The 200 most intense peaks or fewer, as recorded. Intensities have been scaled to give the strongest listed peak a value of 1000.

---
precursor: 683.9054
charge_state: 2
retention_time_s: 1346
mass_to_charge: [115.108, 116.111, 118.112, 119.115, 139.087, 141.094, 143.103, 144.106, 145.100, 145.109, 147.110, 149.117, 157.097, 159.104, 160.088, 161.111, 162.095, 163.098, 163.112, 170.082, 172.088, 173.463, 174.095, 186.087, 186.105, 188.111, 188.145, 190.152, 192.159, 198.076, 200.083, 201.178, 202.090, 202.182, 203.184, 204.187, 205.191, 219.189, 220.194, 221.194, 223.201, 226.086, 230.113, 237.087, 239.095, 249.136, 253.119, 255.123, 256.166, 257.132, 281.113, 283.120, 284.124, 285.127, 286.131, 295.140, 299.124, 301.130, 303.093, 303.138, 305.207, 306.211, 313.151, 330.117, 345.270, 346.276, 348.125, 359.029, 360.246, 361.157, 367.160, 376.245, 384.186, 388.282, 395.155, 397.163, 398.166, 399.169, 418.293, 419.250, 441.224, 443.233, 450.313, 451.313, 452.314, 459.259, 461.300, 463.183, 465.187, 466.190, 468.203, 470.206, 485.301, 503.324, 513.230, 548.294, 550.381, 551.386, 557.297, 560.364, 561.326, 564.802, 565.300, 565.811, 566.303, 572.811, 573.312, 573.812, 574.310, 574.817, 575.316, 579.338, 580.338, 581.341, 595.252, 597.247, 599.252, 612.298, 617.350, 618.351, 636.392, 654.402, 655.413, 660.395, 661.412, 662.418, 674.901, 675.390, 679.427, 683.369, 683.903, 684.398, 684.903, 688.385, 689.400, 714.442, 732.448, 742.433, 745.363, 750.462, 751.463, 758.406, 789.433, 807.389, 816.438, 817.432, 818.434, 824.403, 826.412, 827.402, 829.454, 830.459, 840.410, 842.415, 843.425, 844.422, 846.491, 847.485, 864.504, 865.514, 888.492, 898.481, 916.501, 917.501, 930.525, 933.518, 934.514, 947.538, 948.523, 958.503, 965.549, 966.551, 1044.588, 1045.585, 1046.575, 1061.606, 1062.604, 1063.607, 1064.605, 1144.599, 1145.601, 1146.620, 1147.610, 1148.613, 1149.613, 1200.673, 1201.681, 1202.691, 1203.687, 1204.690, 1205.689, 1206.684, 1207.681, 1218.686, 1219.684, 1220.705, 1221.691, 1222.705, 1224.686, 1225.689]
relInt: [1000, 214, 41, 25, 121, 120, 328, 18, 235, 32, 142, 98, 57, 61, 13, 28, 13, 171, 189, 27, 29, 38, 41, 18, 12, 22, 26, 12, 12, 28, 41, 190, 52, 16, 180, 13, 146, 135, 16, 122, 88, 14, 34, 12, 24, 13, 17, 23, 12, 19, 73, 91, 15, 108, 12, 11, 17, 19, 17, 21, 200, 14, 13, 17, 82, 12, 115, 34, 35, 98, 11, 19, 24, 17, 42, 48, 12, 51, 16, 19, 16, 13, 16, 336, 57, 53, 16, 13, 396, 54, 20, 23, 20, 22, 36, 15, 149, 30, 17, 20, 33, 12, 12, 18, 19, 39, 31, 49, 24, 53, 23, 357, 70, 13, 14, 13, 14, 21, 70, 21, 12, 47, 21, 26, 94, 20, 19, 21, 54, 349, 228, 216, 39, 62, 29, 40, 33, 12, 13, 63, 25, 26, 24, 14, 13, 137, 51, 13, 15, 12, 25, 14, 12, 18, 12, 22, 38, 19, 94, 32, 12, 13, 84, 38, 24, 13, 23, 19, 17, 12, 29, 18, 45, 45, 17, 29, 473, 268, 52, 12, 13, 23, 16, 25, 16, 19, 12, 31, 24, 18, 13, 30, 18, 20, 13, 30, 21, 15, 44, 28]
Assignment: (itraq8)-PTNAEVK(itraq8) - 0.99
Modified residues: an iTRAQ 8-plex tag on the N-terminus and an iTRAQ 8-plex tag on K7; Theoretical neutral mass: 1365.8077 Da; Intensity explained: 30%; Cleavages seen: 6 of 6; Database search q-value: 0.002; Measured neutral mass: 1365.796 Da; Stretches of unproven order: none
Peak annotations: 115.108 reporter, 116.111 reporter, 118.112 reporter, 119.115 reporter, 451.313 y1, 452.314 y1 isotope, 485.301 b2-18, 550.381 y2, 551.386 y2 isotope, 617.350 b3, 618.351 b3 isotope, 660.395 a4, 661.412 y3-18, 662.418 y3-18 isotope, 674.901 precursor-18^2+, 675.390 precursor-17^2+, 679.427 y3, 683.903 precursor^2+, 684.398 precursor^2+ isotope, 684.903 precursor^2+ 2nd isotope, 688.385 b4, 732.448 y4-18, 750.462 y4, 751.463 y4 isotope, 789.433 a5, 817.432 b5, 818.434 b5 isotope, 846.491 y5-18, 864.504 y5, 865.514 y5 isotope, 898.481 b6-18, 916.501 b6, 917.501 b6 isotope, 947.538 y6-18, 948.523 y6-17, 965.549 y6, 966.551 y6 isotope

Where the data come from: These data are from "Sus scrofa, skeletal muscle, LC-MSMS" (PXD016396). The specimen is from Sus scrofa domesticus. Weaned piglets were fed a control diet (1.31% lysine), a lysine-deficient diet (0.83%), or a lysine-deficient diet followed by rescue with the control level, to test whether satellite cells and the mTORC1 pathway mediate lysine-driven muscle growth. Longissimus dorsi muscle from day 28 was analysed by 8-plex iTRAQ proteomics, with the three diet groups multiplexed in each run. The sample: run type: fraction series; strain: Duroc x Landrace x Large White crossbred; material: longissimus dorsi skeletal muscle; multiplexed diets: control (1.31% lysine), lysine deficiency (0.83% lysine), lysine rescue, pooled reference; fraction: 8. Digest: trypsin. Fragment spectra were generated by HCD and measured on Orbitrap Fusion.